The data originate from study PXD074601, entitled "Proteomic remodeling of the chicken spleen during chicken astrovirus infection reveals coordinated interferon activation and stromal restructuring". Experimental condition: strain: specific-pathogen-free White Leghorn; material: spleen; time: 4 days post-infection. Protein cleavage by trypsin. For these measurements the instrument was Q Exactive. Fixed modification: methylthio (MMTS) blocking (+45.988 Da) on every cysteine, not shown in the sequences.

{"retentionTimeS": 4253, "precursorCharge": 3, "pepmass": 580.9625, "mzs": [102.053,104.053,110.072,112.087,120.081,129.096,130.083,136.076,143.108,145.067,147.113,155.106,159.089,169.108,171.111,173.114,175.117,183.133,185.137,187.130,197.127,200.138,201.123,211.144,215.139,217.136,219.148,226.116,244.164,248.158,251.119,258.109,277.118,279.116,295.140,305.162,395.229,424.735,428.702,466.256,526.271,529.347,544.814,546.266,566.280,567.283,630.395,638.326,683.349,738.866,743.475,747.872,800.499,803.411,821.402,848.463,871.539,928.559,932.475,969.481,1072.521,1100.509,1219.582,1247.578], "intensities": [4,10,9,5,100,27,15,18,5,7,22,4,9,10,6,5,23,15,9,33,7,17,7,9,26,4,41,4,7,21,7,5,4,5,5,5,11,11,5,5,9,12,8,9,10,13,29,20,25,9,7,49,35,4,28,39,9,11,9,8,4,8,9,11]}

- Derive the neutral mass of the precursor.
  Taking the proton mass 1.00728 off the m/z and then multiplying by 3 gives 1739.866 Da.

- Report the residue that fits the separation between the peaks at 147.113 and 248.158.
  Observed 101.045, residue mass 101.048, matched to threonine (T).

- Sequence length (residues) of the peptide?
  Peptide length = 15 residues.

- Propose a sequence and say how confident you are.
  VFEGNRPTNSIMFTK, confident, 99%

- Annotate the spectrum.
  m/z 147.113: y1
m/z 248.158: y2
m/z 395.229: y3
m/z 526.271: y4
m/z 683.349: y12^2
m/z 747.872: y13^2
m/z 821.402: y14^2
m/z 738.866: y13-H2O^2
m/z 219.148: a2
m/z 104.053: Imm-M
m/z 112.087: Imm-R-NH3
m/z 120.081: Imm-F